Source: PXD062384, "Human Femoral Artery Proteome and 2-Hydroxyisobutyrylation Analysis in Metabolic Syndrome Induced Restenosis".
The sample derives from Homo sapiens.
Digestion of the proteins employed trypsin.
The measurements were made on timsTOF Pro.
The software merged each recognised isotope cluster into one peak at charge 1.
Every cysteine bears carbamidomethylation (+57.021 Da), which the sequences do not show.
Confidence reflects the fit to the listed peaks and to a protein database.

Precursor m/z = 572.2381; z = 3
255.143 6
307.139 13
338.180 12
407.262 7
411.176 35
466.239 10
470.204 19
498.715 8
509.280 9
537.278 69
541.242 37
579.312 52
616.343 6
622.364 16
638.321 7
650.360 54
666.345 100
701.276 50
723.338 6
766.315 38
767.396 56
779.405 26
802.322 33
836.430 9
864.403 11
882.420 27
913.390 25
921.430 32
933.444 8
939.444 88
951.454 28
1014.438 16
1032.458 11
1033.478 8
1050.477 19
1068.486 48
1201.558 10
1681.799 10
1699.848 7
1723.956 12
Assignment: SWHPEEFTCAYCK [almost certain]
PTMs: only the fixed ones; Formula: C76H103N19O23S2; Calculated monoisotopic mass: 1713.6916 Da; Matched intensity: 27%; Backbone bonds with an ion: 7 of 12; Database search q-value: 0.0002; Taxon: Homo sapiens; Neutral mass: 1713.692 Da
Assigned peaks:
  701.276 y5
  766.315 b6
  541.242 y4
  411.176 b3
  802.322 y6
  913.390 b7
  470.204 y3
  1014.438 b8
  307.139 y2
  498.715 b8-H2O^2